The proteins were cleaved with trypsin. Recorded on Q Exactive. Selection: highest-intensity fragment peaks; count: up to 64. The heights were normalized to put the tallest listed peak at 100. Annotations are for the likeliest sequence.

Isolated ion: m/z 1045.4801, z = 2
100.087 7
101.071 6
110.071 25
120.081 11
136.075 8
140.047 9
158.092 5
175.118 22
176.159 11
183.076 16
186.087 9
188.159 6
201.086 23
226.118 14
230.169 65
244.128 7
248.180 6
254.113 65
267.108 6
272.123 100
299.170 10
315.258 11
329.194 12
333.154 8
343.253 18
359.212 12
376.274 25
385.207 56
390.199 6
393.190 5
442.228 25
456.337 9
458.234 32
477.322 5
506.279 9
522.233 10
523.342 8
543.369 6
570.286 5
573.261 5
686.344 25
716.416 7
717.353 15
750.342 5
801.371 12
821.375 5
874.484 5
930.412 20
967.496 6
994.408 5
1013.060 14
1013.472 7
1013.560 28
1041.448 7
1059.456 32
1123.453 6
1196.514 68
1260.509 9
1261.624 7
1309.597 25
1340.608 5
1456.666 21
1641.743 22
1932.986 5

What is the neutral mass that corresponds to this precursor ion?
M = (m/z − 1.00728) × 2 = 2088.946 Da.

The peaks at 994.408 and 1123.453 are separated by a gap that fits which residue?
A difference of 129.045 is observed; it matches glutamate (E), residue mass 129.043.

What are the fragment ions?
175.118 y1 +R | 393.190 y3 +AM[Oxidation] | 522.233 y4 +E | 750.342 y6 +LD | 994.408 y8 +ED | 1123.453 y9 +E | 1260.509 y10 +H | 201.086 b2 +[Acetyl]-AS | 272.123 b3 +A | 385.207 b4 +L | 442.228 b5 +G | 570.286 b6 +Q | 717.353 b7 +F | 967.496 b9 +LH | 1340.608 b12 +EED | 158.092 y1-NH3 | 329.194 y3-CH4SO | 458.234 y4-CH4SO | 573.261 y5-CH4SO | 686.344 y6-CH4SO | 801.371 y7-CH4SO | 930.412 y8-CH4SO | 1059.456 y9-CH4SO | 1196.514 y10-CH4SO | 1309.597 y11-CH4SO | 1456.666 y12-CH4SO | 1641.743 y14-CH4SO | 183.076 b2-H2O | 254.113 b3-H2O | 244.128 a3 | 1013.472 parent-CH4SO 2+ | 186.087 internal GQ | 267.108 internal HE | 299.170 internal LGQ | 333.154 internal GQF | 101.071 imm(Q) | 110.071 imm(H) | 120.081 imm(F)

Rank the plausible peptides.
- [Acetyl]-ASALGQFLHEEDLDEAM[Oxidation]R (prob. 0.99)

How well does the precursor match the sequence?
Using the theoretical m/z of 1045.4784, one obtains an error of +1.6 ppm.

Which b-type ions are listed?
b2, b3, b4, b5, b6, b7, b9 and b12.

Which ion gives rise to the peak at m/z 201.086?
m/z 201.086: b2, the first 2 residues (AS), charge 1+.